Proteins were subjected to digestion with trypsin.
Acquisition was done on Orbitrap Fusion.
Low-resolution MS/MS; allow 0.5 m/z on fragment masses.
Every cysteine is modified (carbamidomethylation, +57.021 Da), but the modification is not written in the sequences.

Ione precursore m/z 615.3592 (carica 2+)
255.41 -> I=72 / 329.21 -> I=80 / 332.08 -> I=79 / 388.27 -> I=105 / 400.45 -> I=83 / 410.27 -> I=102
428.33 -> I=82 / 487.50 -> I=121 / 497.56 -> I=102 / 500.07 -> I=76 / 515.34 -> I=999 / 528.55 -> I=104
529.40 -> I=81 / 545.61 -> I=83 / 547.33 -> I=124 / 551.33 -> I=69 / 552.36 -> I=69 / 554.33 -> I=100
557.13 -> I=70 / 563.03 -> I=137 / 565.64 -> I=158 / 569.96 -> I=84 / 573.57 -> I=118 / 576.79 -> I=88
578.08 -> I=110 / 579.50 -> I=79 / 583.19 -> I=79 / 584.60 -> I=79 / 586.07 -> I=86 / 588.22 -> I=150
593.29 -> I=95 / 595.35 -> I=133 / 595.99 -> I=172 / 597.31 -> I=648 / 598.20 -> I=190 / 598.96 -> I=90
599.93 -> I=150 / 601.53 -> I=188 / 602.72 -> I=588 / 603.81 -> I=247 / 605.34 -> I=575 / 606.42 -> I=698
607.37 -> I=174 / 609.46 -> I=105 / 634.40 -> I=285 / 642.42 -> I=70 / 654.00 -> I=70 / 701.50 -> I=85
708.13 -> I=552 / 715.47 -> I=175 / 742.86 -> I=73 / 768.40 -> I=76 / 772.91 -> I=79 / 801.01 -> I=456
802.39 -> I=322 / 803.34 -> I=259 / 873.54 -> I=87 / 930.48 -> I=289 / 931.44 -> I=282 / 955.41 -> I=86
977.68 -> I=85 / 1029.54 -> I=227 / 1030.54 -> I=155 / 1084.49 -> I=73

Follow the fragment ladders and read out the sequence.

For precursor m/z 615.3592 and charge 2+: neutral mass 1228.704 Da.

y-ion series, C-terminus onward, starting at 19.018 (water plus a proton):
y? 388.27: +369.25 = unidentified residues
y? 487.50: +99.23 = V
y? 715.47: +227.97 = a gap that could be D + L/I, or E + V, or M + P, or N + N
y? 802.39: +86.92 = S
y? 873.54: +71.15 = A
y? 930.48: +56.94 = G
y? 1029.54: +99.06 = V
MH+ - last y ion: 200.17 = a gap that could be A + E, or L/I + S, or T + V

Start at 1.007 (a proton) and follow the b series from the N-terminus:
b? 428.33: +427.32 = unidentified residues
b? 955.41: +527.08 = unidentified residues
Step from the final b ion to the whole peptide (MH+ - H2O): 256.29 = maybe K/Q + K/Q

The complement of y 388.27 lies 112.96 from b 955.41: L/I

These steps get as far as [200.17]VGAS[227.97]VL[256.29], leaving the gaps open. L = Leu or Ile.

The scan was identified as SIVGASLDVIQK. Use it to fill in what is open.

200.17 = SI (calculated 200.116)
227.97 = LD (calculated 228.111)
256.29 = QK (calculated 256.154)
Calculated mass 1228.703 Da; observed 1228.704 Da.

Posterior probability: 0.99
Assignments:
  329.21 a4+
  388.27 y3+
  410.27 b5-H2O+
  428.33 b5+
  487.50 y4+
  515.34 b6+ or y10++
  606.42 parent-H2O++
  715.47 y6+
  802.39 y7+
  873.54 y8+
  930.48 y9+
  955.41 b10+
  1029.54 y10+
  1030.54 y10+ 13C